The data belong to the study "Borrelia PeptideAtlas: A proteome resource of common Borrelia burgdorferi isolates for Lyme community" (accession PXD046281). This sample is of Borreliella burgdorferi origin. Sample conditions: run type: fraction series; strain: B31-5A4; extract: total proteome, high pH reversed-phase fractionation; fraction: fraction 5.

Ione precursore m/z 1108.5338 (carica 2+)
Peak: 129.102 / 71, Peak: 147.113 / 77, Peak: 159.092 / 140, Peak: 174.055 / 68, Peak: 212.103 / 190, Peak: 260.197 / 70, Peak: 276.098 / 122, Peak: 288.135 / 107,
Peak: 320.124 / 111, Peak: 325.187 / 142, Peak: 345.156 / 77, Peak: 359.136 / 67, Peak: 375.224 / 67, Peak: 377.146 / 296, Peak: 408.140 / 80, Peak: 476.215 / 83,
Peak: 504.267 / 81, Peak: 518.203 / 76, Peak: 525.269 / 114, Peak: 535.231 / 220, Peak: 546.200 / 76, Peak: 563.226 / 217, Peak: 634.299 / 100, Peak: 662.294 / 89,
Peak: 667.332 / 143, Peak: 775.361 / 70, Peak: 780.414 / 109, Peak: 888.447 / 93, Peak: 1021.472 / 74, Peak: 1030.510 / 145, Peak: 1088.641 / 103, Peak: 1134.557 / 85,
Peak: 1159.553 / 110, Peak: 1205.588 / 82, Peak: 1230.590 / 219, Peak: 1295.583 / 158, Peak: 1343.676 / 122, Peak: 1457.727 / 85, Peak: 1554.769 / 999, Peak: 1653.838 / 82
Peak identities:
m/z 129.102: y_1-H2O+
m/z 147.113: y_1+
m/z 159.092: immonium W
m/z 212.103: internal PN
m/z 260.197: y_2+
m/z 325.187: internal PNI
m/z 375.224: y_3+
m/z 408.140: internal YED
m/z 504.267: y_4+
m/z 525.269: internal PNIAE
m/z 535.231: a_4+
m/z 563.226: b_4+
m/z 634.299: a_5+
m/z 662.294: b_5+
m/z 667.332: y_5+
m/z 780.414: y_6+
m/z 1030.510: y_8+
m/z 1159.553: y_9+
m/z 1230.590: y_10+
m/z 1343.676: y_11+
m/z 1457.727: y_12+
m/z 1554.769: y_13+
m/z 1653.838: y_14+
Match: W[Oxidation]TGW[Oxidation]VPNIAESYLYEDIK
Estimated confidence: very strong
Mods: oxidation on W1 and oxidation on W4
Monoisotopic mass: 2215.0474 Da
Error: +2.6 ppm
Bonds covered: 13 of 17
Neutral mass: 2215.053 Da
Order not shown by the fragments: W1-W4, S11-Y12